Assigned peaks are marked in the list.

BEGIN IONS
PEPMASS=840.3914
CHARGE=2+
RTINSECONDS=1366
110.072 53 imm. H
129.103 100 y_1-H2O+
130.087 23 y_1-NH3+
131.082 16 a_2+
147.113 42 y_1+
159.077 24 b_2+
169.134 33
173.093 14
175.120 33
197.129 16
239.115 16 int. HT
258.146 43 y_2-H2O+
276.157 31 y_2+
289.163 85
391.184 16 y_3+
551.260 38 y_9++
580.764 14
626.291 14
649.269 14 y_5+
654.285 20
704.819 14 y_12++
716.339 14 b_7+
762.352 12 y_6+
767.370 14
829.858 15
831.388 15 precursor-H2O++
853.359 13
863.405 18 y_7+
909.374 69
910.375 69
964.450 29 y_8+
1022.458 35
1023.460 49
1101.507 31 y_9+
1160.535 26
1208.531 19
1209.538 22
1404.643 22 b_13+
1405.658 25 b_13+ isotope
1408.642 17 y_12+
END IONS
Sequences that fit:
1. SALSGYHTTIEEDEK, probability 99%
Molecular formula: C71H110N18O29
Monoisotopic mass: 1678.7686 Da
Mass error: -0.2 ppm

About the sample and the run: The digestion used trypsin. The peptide ions were fragmented by HCD.